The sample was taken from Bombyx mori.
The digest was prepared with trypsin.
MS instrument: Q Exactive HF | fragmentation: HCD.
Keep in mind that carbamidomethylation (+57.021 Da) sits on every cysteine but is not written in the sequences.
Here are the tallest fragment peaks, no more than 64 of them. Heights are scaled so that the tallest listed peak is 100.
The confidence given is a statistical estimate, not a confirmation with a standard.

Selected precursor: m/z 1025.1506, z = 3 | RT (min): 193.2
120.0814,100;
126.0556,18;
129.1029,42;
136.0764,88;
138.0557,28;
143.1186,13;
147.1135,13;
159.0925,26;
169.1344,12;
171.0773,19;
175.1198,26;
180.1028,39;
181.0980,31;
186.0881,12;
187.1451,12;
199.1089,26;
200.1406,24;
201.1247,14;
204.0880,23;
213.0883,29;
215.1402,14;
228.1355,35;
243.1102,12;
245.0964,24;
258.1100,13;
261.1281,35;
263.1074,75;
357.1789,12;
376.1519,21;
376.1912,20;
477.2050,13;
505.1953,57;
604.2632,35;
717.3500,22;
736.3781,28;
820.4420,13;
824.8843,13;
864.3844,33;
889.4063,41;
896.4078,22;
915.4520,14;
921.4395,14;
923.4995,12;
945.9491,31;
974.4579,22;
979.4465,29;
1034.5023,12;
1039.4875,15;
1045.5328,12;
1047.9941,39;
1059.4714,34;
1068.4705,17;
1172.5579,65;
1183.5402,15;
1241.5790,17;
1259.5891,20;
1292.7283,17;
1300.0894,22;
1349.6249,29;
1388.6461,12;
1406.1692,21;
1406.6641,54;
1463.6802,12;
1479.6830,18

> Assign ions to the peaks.
ion	m/z
immonium F	120.0814
immonium Y	136.0764
int GQ	186.0881
y2-CH4SO	199.1089
a2	200.1406
int IS	201.1247
int PD	213.0883
b2	228.1355
int GGQ	243.1102
y2-H2O	245.0964
int QE	258.1100
int LM[Oxidation]	261.1281
y2	263.1074
int PDY	376.1519
y3	376.1912
int PDYE	505.1953
int PDYEV	604.2632
int PDYEVL	717.3500
b7	736.3781
b15++	824.8843
y7-H2O	864.3844
b16++	889.4063
b8	896.4078
y8-CH4SO	915.4520
b17++	945.9491
b18++	974.4579
y8	979.4465
b19-NH3++	1039.4875
b19++	1047.9941
b9	1059.4714
b10	1172.5579
y10	1183.5402
b11-H2O	1241.5790
b11	1259.5891
b23++	1300.0894
b24++	1349.6249
b12-H2O	1388.6461
b25++	1406.1692
b12	1406.6641
b13	1463.6802
b26++	1479.6830

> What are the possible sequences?
1. VQQSHGVCYISFGGQELGFPDYEVLM[Oxidation]P	0.99

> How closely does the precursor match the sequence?
Against the calculated m/z of 1025.1405, the error is +9.8 ppm.

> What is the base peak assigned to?
m/z 120.0814 corresponds to immonium F, i.e. the immonium ion of phenylalanine.

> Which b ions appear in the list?
b2, b7, b8, b9, b10, b11, b12, b13, b15, b16, b17, b18, b19, b23, b24, b25 and b26.

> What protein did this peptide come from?
Farnesoic acid O-methyl transferase domain-containing protein (A0A8R2ALF6), residues 432 to 458; number of other genes with the same peptide: 1.